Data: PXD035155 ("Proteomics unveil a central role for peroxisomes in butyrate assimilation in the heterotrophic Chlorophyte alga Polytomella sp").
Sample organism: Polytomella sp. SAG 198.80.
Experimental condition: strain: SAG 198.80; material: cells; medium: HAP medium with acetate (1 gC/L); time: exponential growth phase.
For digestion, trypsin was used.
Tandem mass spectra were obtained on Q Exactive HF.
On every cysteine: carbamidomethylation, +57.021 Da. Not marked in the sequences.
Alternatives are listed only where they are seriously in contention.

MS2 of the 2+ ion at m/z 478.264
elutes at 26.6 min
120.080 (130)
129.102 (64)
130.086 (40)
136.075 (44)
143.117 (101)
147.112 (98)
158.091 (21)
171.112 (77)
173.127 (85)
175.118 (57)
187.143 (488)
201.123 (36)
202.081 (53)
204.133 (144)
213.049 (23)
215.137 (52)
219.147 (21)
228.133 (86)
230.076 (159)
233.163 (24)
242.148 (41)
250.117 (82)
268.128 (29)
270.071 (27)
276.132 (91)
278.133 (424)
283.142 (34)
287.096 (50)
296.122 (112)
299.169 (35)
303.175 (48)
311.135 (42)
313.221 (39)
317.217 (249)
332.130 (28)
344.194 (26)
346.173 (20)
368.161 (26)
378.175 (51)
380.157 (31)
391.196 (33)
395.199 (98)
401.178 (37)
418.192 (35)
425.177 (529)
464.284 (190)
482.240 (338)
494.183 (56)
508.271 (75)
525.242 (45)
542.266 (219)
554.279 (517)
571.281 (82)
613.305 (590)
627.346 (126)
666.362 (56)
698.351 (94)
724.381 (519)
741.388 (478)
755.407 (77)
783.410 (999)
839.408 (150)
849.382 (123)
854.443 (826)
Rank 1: TLNYFIGK, probability 0.99
Chemical formula: C46H70N10O12
Calculated monoisotopic mass: 954.5175 Da
Bonds covered: 6 of 7
Observed mass: 954.513 Da
Annotated peaks:
ion	m/z
imm F	120.08
y1-H2O	129.10
y1-NH3	130.09
imm Y	136.08
y1	147.11
a2	187.14
y2	204.13
b2	215.14
y3	317.22
int. LNY	391.20
int. NYF	425.18
y4	464.28
y5	627.35
y6	741.39